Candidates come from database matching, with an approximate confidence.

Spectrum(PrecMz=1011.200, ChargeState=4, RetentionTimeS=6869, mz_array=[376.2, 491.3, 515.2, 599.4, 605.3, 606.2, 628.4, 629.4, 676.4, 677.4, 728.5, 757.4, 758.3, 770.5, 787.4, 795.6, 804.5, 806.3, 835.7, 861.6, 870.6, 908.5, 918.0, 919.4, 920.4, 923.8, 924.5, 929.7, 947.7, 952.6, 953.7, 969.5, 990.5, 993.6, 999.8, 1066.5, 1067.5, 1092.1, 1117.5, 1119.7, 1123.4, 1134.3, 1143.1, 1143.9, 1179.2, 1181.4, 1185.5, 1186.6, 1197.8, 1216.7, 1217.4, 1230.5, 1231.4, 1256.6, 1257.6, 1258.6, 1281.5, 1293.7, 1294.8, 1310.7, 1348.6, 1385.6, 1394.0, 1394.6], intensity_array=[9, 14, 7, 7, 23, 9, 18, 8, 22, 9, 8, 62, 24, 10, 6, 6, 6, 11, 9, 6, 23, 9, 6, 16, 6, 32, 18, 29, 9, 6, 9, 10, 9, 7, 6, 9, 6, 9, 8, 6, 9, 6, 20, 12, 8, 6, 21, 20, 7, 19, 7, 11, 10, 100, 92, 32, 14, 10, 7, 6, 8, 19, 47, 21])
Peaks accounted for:
| m/z | ion |
|---|---|
| 376.2 | y1 |
| 491.3 | y2 |
| 605.3 | y3 |
| 676.4 | y4 |
| 804.5 | y5 |
| 919.4 | y6 |
| 1066.5 | y7 |
| 599.4 | y8^2 |
| 728.5 | y10^2 |
| 1143.1 | y18^2 |
| 1216.7 | y19^2 |
| 1281.5 | y20^2 |
| 1394.0 | y22^2 |
| 515.2 | b3 |
| 628.4 | b4 |
| 757.4 | b5 |
| 969.5 | b7 |
| 1185.5 | b9 |
| 1256.6 | b10 |
| 787.4 | y5-NH3 |
| 606.2 | y3+i |
| 629.4 | b4+i |
| 677.4 | y4+i |
| 758.3 | b5+i |
| 920.4 | y6+i |
| 1067.5 | y7+i |
| 1257.6 | b10+i |
Matches:
* (+229.16)-EGVIEPDTDAPQEM(+15.99)GDENAEITEEMM(+15.99)DQANDK(+229.16) 0.80
* (+229.16)-EGVIEPDTDAPQEM(+15.99)GDENAEITEEM(+15.99)MDQANDK(+229.16) 0.10
Protein: Hsc70-interacting protein (ST13, P50502) | Protein positions: 86-117

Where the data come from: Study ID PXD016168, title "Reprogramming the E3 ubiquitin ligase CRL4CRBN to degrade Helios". Sampled organism(s): Homo sapiens. Conditions of this sample: run type: fraction series; strain: Jurkat; material: cells; health: T-cell acute lymphoblastic leukemia cell line; time: 4 hours; tmt channels: vehicle (DMSO) x3, ALV1 1 µM, ALV2 1 µM; fraction: 1. The proteins underwent trypsin digestion. The peptide ions were fragmented by CID; the mass spectrometer was Orbitrap Fusion Lumos. Fragment m/z values are accurate only to about 0.5.